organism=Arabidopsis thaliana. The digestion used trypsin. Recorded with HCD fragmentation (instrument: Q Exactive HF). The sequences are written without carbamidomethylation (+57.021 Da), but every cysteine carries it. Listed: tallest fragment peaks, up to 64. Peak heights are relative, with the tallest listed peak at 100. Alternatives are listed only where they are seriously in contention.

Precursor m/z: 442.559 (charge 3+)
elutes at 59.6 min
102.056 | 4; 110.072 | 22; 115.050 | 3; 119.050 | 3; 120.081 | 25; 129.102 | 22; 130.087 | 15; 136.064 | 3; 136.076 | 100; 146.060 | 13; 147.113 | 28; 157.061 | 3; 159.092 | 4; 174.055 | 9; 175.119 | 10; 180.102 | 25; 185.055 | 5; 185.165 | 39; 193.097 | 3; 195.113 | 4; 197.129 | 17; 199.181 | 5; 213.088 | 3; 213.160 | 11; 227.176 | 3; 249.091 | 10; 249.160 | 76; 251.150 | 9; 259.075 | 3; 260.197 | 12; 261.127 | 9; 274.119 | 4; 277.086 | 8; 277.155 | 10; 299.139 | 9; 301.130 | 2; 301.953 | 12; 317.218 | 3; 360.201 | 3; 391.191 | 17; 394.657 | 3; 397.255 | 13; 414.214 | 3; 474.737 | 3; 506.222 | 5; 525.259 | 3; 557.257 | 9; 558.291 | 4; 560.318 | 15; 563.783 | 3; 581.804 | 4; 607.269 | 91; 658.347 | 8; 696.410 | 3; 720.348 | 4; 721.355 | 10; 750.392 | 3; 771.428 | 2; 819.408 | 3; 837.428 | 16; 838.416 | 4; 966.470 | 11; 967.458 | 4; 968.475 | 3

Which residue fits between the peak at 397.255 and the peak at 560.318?
The gap is 163.063, which matches tyrosine (Y), residue mass 163.063.

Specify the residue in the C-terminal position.
Lysine (K).

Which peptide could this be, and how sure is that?
  VLM(ox)ESW(kyn)YHLK, strong

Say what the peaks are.
Imm-Y at 136.076, a2 at 185.165, y1 at 147.113, y1-H2O at 129.102, Imm-H at 110.072, y6 at 837.428, y4 at 560.318, y1-NH3 at 130.087, y3 at 397.255, y2 at 260.197, b2 at 213.160, y7 at 966.470, y8²⁺ at 557.257, Imm-W at 159.092, Imm-E at 102.056, y5 at 750.392, internal-YHL at 414.214, y7-H2O²⁺ at 474.737, y8-CH4SO²⁺ at 525.259, y6-H2O at 819.408

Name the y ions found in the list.
y1, y2, y3, y4, y5, y6, y7 and y8.

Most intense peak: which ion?
At m/z 136.076 the ion is Imm-Y, which denotes the immonium ion of tyrosine.

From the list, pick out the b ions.
b2.

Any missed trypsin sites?
No site was missed.